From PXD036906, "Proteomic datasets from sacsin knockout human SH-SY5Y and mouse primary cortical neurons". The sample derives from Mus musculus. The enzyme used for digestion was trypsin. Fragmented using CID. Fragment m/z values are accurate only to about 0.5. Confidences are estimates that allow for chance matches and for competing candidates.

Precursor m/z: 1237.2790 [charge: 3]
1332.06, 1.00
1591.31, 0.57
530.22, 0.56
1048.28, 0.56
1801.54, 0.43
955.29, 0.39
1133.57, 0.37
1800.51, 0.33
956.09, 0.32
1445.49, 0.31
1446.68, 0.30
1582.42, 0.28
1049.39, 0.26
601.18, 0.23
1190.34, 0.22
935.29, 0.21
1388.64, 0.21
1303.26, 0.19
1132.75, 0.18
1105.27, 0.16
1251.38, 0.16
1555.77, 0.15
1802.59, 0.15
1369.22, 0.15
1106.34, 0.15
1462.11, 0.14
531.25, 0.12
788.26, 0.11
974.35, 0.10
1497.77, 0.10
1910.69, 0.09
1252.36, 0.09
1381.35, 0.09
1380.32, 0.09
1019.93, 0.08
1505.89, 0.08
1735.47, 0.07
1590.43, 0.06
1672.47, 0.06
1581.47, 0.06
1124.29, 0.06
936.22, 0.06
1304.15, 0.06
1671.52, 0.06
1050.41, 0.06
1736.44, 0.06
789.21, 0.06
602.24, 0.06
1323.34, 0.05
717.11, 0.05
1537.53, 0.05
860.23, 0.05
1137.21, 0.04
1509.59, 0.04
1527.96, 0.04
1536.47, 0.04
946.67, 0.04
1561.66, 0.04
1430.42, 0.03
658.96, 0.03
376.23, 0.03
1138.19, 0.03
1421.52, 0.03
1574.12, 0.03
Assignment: [+229.1629]-NSSAQAFLGPENPEEPYLDGINYNC[+57.0215]VAPGK[+229.1629]
Estimated probability: 0.99
Elemental formula: C158[13C]8H251N39[15N]2O53S | Calculated monoisotopic mass: 3708.8136 Da | Precursor mass error: +0.4 ppm | Explained intensity: 68% | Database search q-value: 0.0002 | From protein: Structural maintenance of chromosomes protein 1A (Smc1a, Q9CU62) | Position in protein: 1091-1120 | Observed mass: 3708.815 Da | Order not fixed by the main ion series: N1-Q5, P10-E11, P13-E14, P16-L18, G20-I21, C25-V26, P28-G29
Identified fragments: 376.23: y1+ | 530.22: y3+ | 531.25: y3+ 13C | 601.18: y4+ | 602.24: y4+ 13C | 717.11: b5+ | 788.26: b6+ | 789.21: b6+ 13C | 860.23: y6+ | 935.29: b7+ | 936.22: b7+ 13C | 955.29: y15++ | 974.35: y7+ | 1019.93: y16++ | 1048.28: b8+ | 1049.39: b8+ 13C | 1105.27: b9+ | 1132.75: y18++ | 1137.21: y8+ | 1138.19: y8+ 13C | 1190.34: y19++ | 1251.38: y9+ | 1252.36: y9+ 13C | 1303.26: y21++ | 1332.06: y22++ | 1388.64: y23++ | 1421.52: y11+ | 1445.49: b12+ | 1446.68: b12+ 13C | 1462.11: y24++ | 1536.47: y12+ | 1581.47: b27-H2O++ | 1590.43: b27++ | 1671.52: b14+ | 1672.47: b14+ 13C | 1800.51: b15+ | 1801.54: b15+ 13C